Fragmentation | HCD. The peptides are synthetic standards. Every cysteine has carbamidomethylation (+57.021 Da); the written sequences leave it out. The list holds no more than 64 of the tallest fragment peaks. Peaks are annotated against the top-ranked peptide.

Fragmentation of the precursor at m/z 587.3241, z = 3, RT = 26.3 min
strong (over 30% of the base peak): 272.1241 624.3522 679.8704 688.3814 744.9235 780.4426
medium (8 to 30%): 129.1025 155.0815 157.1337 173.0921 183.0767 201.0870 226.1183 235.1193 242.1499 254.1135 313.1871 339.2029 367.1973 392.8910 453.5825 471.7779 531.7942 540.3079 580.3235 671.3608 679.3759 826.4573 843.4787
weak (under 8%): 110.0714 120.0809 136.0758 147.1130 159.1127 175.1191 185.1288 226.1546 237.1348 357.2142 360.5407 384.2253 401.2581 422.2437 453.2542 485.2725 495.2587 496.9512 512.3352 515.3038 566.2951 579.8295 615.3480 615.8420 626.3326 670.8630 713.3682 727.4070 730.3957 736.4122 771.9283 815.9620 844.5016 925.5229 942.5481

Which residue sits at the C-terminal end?
Residue: arginine (R).

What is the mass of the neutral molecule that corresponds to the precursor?
The value is 1758.950 Da, the product of (m/z − 1.00728) and 3.

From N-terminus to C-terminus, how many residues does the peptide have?
A total of 16 residues.

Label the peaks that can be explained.
175.1191 (y1), 515.3038 (y4), 730.3957 (y6), 843.4787 (y7), 422.2437 (y7²⁺), 942.5481 (y8), 471.7779 (y8²⁺), 540.3079 (y9²⁺), 624.3522 (y11²⁺), 688.3814 (y12²⁺), 744.9235 (y13²⁺), 496.9512 (y13³⁺), 780.4426 (y14²⁺), 815.9620 (y15²⁺), 201.0870 (b2), 272.1241 (b3), 626.3326 (y5-NH3), 713.3682 (y6-NH3), 826.4573 (y7-NH3), 925.5229 (y8-NH3), 531.7942 (y9-NH3²⁺), 579.8295 (y10-H2O²⁺), 580.3235 (y10-NH3²⁺), 615.3480 (y11-H2O²⁺), 615.8420 (y11-NH3²⁺), 679.3759 (y12-H2O²⁺), 679.8704 (y12-NH3²⁺), 736.4122 (y13-NH3²⁺), 771.9283 (y14-NH3²⁺), 183.0767 (b2-H2O), 254.1135 (b3-H2O), 367.1973 (b4-H2O), 495.2587 (b5-H2O), 566.2951 (b6-H2O), 173.0921 (a2), 157.1337 (int(AL-CO)), 185.1288 (int(AL)), 226.1183 (int(QP)), 235.1193 (int(PH)), 237.1348 (int(HV)), 242.1499 (int(LQ)), 313.1871 (int(ALQ)), 384.2253 (int(AALQ)), 110.0714 (immonium H)

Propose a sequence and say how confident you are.
1. EAALQAPHVLSQPRSR (prob. 99%)